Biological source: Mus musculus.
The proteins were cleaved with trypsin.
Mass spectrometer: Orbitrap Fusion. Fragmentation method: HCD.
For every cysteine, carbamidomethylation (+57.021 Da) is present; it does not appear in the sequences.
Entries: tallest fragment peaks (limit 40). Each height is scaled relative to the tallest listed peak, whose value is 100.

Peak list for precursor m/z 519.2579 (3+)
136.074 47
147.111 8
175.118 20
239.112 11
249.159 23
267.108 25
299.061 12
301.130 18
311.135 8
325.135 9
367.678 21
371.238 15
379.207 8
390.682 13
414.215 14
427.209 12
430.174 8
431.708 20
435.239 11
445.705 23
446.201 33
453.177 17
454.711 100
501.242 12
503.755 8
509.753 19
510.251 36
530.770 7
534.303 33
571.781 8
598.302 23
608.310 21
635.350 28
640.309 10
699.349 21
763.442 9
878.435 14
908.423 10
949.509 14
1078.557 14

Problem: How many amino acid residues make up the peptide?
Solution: It has 12 residues.

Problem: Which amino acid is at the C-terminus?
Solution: The residue is arginine (R).

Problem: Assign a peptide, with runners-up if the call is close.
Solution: LYHEADKTYM[Oxidation]LR
Posterior probability: 99%
Other possibilities: n/a

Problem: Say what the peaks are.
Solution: immonium Y at 136.074, y1 at 175.118, a2 at 249.159, y3-CH4SO at 371.238, b3 at 414.215, y10^3+ at 427.209, internal-YHE at 430.174, y3 at 435.239, y4-CH4SO at 534.303, y9^2+ at 571.781, y4 at 598.302, y10-CH4SO^2+ at 608.310, y5-CH4SO at 635.350, y10^2+ at 640.309, y5 at 699.349, y6-CH4SO at 763.442, y8-CH4SO at 949.509, y9-CH4SO at 1078.557